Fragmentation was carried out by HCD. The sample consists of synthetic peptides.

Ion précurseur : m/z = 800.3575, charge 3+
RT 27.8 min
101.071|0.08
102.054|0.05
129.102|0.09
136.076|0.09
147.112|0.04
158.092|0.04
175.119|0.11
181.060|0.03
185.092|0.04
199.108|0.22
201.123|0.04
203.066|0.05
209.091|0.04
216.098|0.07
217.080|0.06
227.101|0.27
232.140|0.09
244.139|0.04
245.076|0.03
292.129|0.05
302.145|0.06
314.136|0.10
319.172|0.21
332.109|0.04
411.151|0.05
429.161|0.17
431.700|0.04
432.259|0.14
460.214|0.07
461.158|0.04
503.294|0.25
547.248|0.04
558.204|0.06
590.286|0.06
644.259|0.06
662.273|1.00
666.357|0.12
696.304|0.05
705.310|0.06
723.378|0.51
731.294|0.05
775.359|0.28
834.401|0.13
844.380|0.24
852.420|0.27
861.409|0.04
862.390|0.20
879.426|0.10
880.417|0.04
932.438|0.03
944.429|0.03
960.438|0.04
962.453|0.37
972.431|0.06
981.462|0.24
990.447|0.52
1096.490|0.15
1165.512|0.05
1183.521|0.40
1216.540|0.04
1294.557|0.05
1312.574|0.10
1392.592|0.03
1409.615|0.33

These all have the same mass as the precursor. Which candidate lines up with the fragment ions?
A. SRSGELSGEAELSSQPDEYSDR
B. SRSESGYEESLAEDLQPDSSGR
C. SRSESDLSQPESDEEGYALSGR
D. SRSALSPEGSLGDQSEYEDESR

SRSESDLSQPESDEEGYALSGR, choice C. b and y ions matched to peaks: 2 for A, 6 for B, 23 for C and 2 for D.

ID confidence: 99%
Ion assignments: y1 (175.119), y2 (232.140), y3 (319.172), y4 (432.259), y5 (503.294), y6 (666.357), y7 (723.378), y8 (852.420), y9 (981.462), y10 (1096.490), y11 (1183.521), y12 (1312.574), y13 (1409.615), y13++ (705.310), b2 (244.139), b4 (460.214), b5 (547.248), b6 (662.273), b7 (775.359), b8 (862.390), b8++ (431.700), b9 (990.447), b11 (1216.540), y1-NH3 (158.092), y3-NH3 (302.145), y11-H2O (1165.512), y12-H2O (1294.557), y13-NH3 (1392.592), y13-H2O++ (696.304), b6-H2O (644.259), b8-H2O (844.380), b9-H2O (972.431), a9 (962.453), internal-PE-CO (199.108), internal-LS (201.123), internal-SD (203.066), internal-PE-H2O (209.091), internal-SQ (216.098), internal-SE (217.080), internal-PE (227.101), internal-DE (245.076), internal-GYA (292.129), internal-PES (314.136), internal-ESD (332.109), internal-PESD (429.161), internal-PESDE (558.204), immonium Q (101.071), immonium E (102.054), immonium Y (136.076)